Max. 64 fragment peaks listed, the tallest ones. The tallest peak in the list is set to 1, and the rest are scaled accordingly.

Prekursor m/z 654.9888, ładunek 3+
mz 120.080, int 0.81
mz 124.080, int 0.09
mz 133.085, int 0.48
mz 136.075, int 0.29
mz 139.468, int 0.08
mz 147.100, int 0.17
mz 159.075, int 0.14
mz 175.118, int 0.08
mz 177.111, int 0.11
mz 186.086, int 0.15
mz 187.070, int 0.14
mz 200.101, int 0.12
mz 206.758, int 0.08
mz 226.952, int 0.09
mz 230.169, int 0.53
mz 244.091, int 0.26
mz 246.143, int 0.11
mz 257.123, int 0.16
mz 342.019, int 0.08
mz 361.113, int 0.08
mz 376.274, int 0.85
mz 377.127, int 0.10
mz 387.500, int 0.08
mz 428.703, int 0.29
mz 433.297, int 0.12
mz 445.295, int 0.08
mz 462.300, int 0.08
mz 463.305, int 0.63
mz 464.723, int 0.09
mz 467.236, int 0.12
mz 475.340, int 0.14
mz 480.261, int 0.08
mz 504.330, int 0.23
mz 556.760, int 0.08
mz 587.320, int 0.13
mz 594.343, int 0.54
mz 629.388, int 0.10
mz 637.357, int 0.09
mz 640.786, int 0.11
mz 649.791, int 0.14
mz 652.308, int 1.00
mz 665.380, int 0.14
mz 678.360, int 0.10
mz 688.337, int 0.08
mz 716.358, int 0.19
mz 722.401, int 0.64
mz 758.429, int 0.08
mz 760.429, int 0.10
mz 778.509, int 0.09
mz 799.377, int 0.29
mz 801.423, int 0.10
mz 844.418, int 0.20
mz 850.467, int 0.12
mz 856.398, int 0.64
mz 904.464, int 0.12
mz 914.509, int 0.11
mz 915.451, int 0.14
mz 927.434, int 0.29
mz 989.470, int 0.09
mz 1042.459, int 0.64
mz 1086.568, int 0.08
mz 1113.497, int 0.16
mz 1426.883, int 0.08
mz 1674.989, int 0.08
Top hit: [TMT6plex]-YSGDFGADAQGAMSK[TMT6plex]
Chance of being right: 0.99
Close rivals: none in contention
Modified residues: a TMT 6/10/11-plex tag on the N-terminus and a TMT 6/10/11-plex tag on K15
Formula: C79[13C]8H133N19[15N]2O28S
Monoisotopic mass: 1961.9559 Da
Mass error: -5.8 ppm
Intensity explained: 64%
Bond coverage: 12 of 14
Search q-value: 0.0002
Precursor neutral mass: 1961.945 Da
Order taken from the database: Y1-S2, G3-D4
Peak labels: 120.080 is Imm-F, 136.075 is Imm-Y, 159.075 is internal AD-CO, 186.086 is internal QG, 187.070 is internal AD, 200.101 is internal AQ, 230.169 is tag ion, 244.091 is internal GAD, 257.123 is internal AQG, 376.274 is y1+, 445.295 is y2-H2O+, 463.305 is y2+, 480.261 is b2+, 594.343 is y3+, 652.308 is b4+, 665.380 is y4+, 722.401 is y5+, 799.377 is b5+, 850.467 is y6+, 856.398 is b6+, 904.464 is y7-NH3+, 927.434 is b7+, 1042.459 is b8+, 1113.497 is b9+

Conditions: The protease here was trypsin. MS/MS fragmentation: HCD.